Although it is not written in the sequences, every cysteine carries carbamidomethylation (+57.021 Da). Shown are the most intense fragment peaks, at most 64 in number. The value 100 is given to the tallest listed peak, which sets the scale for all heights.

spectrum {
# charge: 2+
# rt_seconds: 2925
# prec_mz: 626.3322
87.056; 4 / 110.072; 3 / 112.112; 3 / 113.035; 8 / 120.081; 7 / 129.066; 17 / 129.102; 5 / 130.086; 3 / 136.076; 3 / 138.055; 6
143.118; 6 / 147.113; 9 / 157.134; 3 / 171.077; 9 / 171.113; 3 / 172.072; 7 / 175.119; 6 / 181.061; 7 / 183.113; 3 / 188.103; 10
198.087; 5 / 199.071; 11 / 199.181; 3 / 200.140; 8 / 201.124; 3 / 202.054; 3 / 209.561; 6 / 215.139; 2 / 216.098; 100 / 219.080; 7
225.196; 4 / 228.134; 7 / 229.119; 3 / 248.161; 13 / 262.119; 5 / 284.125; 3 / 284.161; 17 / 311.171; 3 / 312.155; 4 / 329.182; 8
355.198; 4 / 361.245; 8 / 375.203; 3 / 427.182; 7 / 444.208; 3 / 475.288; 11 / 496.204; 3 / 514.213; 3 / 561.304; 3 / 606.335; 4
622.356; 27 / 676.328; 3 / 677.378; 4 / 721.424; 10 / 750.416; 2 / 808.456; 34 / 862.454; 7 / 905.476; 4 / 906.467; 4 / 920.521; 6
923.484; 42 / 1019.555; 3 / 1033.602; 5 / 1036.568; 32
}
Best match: TNLDSVFNLTK, 99%
Molecular formula: C55H90N14O19
Monoisotopic mass: 1250.6507 Da
Mass error: -0.7 ppm
Cleavages seen: 9 of 10
Peaks accounted for:
147.113 y1
248.161 y2
361.245 y3
475.288 y4
622.356 y5
721.424 y6
808.456 y7
923.484 y8
1036.568 y9
216.098 b2
329.182 b3
444.208 b4
129.102 y1-H2O
130.086 y1-NH3
905.476 y8-H2O
198.087 b2-H2O
199.071 b2-NH3
311.171 b3-H2O
312.155 b3-NH3
427.182 b4-NH3
514.213 b5-NH3
188.103 a2
200.140 internal-NL-CO
201.124 internal-LD-CO
215.139 internal-LT
228.134 internal-NL
229.119 internal-LD
262.119 internal-FN
375.203 internal-FNL
87.056 N immonium
120.081 F immonium

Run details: Biological source: Cupriavidus necator H16. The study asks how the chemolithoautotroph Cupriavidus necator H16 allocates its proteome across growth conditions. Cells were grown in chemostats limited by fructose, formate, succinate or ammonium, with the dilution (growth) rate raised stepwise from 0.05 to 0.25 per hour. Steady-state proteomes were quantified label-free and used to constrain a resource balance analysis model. Recorded for this sample: strain: H16 (DSM 428); genome: GCA_000009285.2; material: whole cells; setting: chemostat steady state; medium: minimal medium, ammonium limitation (fructose carbon source); dilution rate: 0.25 per hour. Enzyme used for proteolysis: trypsin. The fragmentation method was HCD, and the measurements were made on Q Exactive HF.